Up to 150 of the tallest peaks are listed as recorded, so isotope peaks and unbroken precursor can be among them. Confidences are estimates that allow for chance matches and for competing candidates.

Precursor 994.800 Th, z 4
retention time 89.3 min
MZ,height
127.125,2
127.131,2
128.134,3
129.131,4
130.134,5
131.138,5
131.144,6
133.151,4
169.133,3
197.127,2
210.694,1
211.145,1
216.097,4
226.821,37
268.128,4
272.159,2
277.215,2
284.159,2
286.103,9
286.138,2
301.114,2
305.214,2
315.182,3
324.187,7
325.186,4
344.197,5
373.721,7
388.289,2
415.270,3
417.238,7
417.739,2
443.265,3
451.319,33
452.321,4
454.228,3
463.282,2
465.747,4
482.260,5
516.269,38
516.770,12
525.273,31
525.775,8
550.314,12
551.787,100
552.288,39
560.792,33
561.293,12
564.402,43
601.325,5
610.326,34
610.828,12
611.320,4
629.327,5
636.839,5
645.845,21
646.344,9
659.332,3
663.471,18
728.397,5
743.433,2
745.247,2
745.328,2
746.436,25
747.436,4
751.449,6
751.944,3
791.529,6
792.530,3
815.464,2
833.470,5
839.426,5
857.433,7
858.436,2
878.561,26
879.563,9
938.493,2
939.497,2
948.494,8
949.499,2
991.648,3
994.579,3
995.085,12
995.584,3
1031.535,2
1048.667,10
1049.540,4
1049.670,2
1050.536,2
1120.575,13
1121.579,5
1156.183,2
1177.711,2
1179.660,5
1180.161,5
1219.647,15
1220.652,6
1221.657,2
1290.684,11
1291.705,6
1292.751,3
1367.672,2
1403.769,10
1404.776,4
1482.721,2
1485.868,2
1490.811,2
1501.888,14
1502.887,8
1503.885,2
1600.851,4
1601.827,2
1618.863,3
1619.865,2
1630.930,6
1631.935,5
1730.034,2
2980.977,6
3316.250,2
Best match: [TMTpro]-GTSPVSDTAVAISQPTSPVFVEPLNEGISQVLK[TMTpro] - 99%
Intensity explained: 45%; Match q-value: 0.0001; From protein: Transcriptional regulator, MerR family (merR, Q6MPC6); Neutral mass: 3975.171 Da; Order not shown by the fragments: G1-T2, P4-V5, P15-V21, P23-N25
Fragment assignments: 564.402 -> y2+, 451.319 -> y1+, 878.561 -> y5+, 746.436 -> b5+, 663.471 -> y3+, 1219.647 -> b10+, 1501.888 -> y11+, 1120.575 -> b9+, 550.314 -> b3+, 1290.684 -> b11+, 1048.667 -> y7+, 1403.769 -> b12+, 879.563 -> y5+ iso1, 1502.887 -> y11+ iso1, 948.494 -> b7+, 131.144 -> reporter, 751.449 -> y11++, 1630.930 -> y12+, 1220.652 -> b10+ iso1, 791.529 -> y4+, 131.138 -> reporter, 833.470 -> b6+, 1121.579 -> b9+ iso1, 344.197 -> internal PVF, 1631.935 -> y12+ iso1, 482.260 -> internal PTSPV, 629.327 -> internal PTSPVF, 1180.161 -> y19++ iso1, 130.134 -> reporter, 1179.660 -> y19++, 133.151 -> reporter, 747.436 -> b5+ iso1, 1600.851 -> b14-H2O+, 452.321 -> y1+ iso1, 1404.776 -> b12+ iso1, 325.186 -> internal PLN, 1049.540 -> b8+, 268.128 -> internal TSP-H2O, 129.131 -> reporter, 454.228 -> internal EPLN, 443.265 -> internal PVFV, 792.530 -> y4+ iso1, 751.944 -> y11++ iso1, 128.134 -> reporter, 991.648 -> y6+, 1618.863 -> b14+, 1049.670 -> y7+ iso1, 127.125 -> reporter, 127.131 -> reporter, 463.282 -> b2+, 305.214 -> intact tag, 1050.536 -> b8+ iso1, 1490.811 -> b13+, 1177.711 -> y8+, 1619.865 -> b14+ iso1, 272.159 -> internal TAV, 949.499 -> b7+ iso1, 1031.535 -> b8-H2O+, 286.138 -> internal TSP, 301.114 -> internal NEG, 1503.885 -> y11+ iso2, 1601.827 -> b14-NH3+, 815.464 -> b6-H2O+, 1221.657 -> b10+ iso2, 284.159 -> internal SPV

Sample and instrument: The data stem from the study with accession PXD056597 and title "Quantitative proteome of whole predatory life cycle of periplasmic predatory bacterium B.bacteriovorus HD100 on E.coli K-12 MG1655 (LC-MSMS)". Sample from Bdellovibrio bacteriovorus HD100. The sample: strain: HD100 and K-12 MG1655; material: cell pellet; genotype: wild type; medium: Ca/HEPES buffer. The enzyme used for digestion was trypsin. Instrument of acquisition: Orbitrap Fusion Lumos.